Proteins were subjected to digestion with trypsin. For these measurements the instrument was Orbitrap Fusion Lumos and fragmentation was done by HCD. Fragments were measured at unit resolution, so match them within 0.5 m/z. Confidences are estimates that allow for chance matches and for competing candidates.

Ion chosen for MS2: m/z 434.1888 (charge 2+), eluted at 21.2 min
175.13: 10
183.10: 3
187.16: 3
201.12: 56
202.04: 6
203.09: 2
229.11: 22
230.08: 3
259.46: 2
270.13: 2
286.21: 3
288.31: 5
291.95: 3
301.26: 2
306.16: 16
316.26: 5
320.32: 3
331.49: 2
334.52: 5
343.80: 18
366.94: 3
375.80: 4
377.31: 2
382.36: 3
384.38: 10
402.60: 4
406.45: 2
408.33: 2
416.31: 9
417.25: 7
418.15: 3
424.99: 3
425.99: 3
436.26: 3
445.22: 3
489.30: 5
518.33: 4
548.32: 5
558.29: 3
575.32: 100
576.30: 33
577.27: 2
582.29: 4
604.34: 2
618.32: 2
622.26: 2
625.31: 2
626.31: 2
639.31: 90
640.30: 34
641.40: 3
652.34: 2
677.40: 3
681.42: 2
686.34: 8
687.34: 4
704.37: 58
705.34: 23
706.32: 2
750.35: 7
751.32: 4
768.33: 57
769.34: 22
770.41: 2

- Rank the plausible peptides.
  - VEGM(+15.99)EMR - very strong, 98%

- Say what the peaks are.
  639.31 y5
768.33 y6
201.12 a2
640.30 y5 M+1
769.34 y6 M+1
229.11 b2
306.16 y2
175.13 y1
750.35 y6-18
582.29 y4
286.21 b3
622.26 y5-17

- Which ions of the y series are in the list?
  y1, y2, y4, y5 and y6.

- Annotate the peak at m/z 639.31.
  m/z: 639.31 | Ion: y5 | Description: the last 5 residues (GMEMR), charge 1+

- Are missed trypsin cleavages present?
  No, none.